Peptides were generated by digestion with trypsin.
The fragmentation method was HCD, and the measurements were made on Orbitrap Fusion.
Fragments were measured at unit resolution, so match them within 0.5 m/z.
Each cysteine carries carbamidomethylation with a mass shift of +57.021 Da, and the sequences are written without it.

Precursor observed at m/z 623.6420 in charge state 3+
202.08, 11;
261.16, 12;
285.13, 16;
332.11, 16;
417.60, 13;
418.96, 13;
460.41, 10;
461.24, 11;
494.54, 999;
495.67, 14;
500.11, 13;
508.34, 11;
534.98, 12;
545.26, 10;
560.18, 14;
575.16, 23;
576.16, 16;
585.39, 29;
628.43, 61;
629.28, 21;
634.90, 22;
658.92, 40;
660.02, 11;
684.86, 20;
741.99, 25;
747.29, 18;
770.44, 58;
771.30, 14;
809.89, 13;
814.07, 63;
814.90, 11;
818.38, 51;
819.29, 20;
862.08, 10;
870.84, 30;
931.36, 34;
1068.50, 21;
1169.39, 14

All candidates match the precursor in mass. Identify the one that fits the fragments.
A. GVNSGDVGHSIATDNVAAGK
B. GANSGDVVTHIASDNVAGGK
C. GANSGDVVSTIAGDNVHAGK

Choose B, GANSGDVVTHIASDNVAGGK.

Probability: 0.99
Identified fragments:
- y9, 818.38
- y10, 931.36
- y11, 1068.50
- y12^2, 585.39
- y13^2, 634.90
- y15^2, 741.99
- y15^3, 494.54
- y16^2, 770.44
- y17^2, 814.07
- y18^2, 870.84
- y9 isotope, 819.29